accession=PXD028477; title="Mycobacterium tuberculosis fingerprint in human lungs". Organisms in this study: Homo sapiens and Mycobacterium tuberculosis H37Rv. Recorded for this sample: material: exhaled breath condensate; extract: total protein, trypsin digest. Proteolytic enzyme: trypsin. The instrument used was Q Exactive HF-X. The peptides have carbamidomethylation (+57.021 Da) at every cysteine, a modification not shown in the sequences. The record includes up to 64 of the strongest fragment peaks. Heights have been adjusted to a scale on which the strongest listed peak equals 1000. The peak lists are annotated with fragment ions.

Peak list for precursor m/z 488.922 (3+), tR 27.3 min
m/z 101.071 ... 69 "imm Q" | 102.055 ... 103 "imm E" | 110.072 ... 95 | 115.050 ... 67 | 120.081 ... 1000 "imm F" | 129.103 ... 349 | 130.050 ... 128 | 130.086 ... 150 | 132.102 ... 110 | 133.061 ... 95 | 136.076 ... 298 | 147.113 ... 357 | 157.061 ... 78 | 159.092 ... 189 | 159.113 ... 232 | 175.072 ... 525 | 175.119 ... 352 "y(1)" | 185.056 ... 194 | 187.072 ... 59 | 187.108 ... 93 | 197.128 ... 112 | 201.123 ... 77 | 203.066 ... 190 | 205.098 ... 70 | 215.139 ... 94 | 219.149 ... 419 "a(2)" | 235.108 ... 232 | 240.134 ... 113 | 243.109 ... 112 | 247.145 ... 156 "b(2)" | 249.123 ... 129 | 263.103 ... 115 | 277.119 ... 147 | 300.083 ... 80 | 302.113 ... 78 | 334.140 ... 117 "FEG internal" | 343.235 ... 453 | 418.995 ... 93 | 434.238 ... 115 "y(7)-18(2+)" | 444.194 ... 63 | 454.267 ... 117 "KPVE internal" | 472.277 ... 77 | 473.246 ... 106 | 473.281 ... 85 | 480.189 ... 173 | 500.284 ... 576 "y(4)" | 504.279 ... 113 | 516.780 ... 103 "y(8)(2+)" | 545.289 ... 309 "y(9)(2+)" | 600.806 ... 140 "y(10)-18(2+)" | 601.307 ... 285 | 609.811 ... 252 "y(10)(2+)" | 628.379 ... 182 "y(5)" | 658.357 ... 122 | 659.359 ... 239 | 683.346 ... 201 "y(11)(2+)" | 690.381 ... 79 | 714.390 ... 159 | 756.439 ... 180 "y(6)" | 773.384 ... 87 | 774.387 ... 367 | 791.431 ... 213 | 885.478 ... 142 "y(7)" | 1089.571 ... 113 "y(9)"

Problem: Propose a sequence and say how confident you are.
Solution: VFEGFEQKPVER (99%)

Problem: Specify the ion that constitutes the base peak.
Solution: Assignment for m/z 120.081: imm F, i.e. the immonium ion of phenylalanine.

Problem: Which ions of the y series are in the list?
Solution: y1, y4, y5, y6, y7, y8, y9, y10 and y11.

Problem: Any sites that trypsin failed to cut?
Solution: Zero missed sites.